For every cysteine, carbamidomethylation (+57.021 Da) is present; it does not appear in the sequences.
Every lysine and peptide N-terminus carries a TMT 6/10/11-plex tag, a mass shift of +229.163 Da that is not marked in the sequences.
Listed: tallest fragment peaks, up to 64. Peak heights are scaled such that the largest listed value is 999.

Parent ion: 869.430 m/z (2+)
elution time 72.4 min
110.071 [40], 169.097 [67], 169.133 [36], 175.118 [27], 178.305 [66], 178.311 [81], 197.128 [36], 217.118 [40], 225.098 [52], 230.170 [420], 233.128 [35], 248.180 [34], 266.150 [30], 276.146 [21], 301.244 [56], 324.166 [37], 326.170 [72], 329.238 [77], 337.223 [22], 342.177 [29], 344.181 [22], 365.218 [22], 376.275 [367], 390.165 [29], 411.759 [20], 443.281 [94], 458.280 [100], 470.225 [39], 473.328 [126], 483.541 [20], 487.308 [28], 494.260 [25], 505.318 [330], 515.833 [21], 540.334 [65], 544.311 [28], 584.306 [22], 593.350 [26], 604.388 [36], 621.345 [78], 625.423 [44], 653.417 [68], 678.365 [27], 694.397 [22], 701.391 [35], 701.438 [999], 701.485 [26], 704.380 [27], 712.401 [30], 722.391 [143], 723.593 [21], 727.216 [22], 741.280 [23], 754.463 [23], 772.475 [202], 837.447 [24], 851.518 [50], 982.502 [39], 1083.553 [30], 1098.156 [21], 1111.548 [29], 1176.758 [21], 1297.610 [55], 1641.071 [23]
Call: VEYTPYEEGVHSV
Posterior probability: 0.99
Mods: only the fixed ones | Elemental formula: C76[13C]4H117N16[15N]O26 | Explained intensity: 25% | Source protein: Filamin-A (Flna, Q8BTM8) | Location: 1319-1331 | Taxon: Mus musculus | Observed mass: 1736.845 Da | Termini: one end was not made by the enzyme
Fragment assignments:
ion	m/z
immonium H	110.071
cleaved tag	230.170
a1	301.244
y3-H2O	324.166
b1	329.238
y3	342.177
b2	458.280
a3	593.350
b3	621.345
a4	694.397
b4-H2O	704.380
b4	722.391
b6	982.502
a7	1083.553
b7	1111.548
b9	1297.610

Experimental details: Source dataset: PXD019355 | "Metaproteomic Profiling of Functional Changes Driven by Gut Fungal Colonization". In terms of species, the sample is from Mus musculus. Conditions of this sample: material: jejunal tissue. Proteolytic enzyme: trypsin. MS/MS on Orbitrap Fusion Lumos, fragmentation by HCD.